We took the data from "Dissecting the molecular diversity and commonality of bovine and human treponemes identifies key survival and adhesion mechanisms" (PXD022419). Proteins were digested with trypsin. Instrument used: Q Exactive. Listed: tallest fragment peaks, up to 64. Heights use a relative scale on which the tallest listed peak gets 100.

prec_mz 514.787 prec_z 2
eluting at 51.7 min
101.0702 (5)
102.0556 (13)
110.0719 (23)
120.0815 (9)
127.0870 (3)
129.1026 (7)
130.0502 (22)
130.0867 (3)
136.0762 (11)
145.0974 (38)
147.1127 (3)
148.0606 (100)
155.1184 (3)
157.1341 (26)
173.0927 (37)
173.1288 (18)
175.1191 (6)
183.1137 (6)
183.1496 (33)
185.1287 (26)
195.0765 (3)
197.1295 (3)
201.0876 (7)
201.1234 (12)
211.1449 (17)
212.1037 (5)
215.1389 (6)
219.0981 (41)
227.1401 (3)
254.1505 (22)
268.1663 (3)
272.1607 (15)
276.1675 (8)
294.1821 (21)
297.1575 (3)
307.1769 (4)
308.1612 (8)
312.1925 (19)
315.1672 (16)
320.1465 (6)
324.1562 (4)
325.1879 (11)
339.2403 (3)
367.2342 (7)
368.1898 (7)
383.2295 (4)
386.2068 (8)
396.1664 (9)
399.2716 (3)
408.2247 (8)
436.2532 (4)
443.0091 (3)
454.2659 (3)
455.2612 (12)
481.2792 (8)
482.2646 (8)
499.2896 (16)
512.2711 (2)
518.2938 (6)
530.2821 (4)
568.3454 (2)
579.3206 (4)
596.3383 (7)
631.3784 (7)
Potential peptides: {"LASINPITAE": 0.99}
Chemical formula: C45H77N11O16
Monoisotopic mass: 1027.5550 Da
From protein: Large ribosomal subunit protein bL27 (rpmA, A0A0B7GYD3)
Location: 77-86
Neutral mass: 1027.559 Da
Explained peaks: imm E 102.0556; y1-H2O 130.0502; TA-CO internal 145.0974; y1 148.0606; a2 157.1341; TA internal 173.0927; SI-CO internal 173.1288; SI-H2O internal 183.1137; PI-CO internal 183.1496; b2 185.1287; IT-H2O internal 197.1295; y2-H2O 201.0876; SI internal 201.1234; PI internal 211.1449; NP internal 212.1037; IT internal 215.1389; y2 219.0981; b3-H2O 254.1505; b3 272.1607; PIT-H2O internal 294.1821; SIN-H2O internal 297.1575; PIT internal 312.1925; SIN internal 315.1672; y3 320.1465; INP internal 325.1879; b4-H2O 367.2342; PITA internal 383.2295; ASIN internal 386.2068; b5-H2O 481.2792; b5-NH3 482.2646; b5 499.2896; y5-H2O 512.2711; y5 530.2821; a6 568.3454; b6-NH3 579.3206; b6 596.3383